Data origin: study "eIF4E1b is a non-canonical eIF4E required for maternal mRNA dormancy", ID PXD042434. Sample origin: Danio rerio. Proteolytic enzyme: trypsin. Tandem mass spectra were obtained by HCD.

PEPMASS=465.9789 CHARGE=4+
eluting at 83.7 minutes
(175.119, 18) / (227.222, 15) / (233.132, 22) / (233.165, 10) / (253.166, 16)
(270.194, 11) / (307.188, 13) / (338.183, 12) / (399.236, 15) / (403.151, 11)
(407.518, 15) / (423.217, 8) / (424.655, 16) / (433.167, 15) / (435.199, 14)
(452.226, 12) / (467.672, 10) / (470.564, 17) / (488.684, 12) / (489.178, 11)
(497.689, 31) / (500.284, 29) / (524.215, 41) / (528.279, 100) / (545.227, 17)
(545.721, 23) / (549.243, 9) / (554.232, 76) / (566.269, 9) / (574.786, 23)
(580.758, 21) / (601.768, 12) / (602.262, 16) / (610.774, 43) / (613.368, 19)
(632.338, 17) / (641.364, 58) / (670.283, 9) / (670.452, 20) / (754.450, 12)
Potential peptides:
- LREELLLENFNNYR and a calcium ion in place of two protons (+37.947 Da), position not fixed by the fragments [90%]
Source protein: Myosin-11a isoform X1 (myh11a, A0A8M9QFE6) | Taxon: Danio rerio | Measured neutral mass: 1859.886 Da
Annotation:
y1	175.119
y2	338.183
y3	452.226
y4	566.269
y7++	497.689
y8++	554.232
y9++	610.774
b2	270.194
b3	399.236
b4	528.279
b5	641.364
b6	754.450
b9++	574.786
y3-NH3	435.199
y4-NH3	549.243
y7-H2O++	488.684
y7-NH3++	489.178
y8-H2O++	545.227
y8-NH3++	545.721
y9-H2O++	601.768
y9-NH3++	602.262
b2-NH3	253.166
a4	500.284
a5	613.368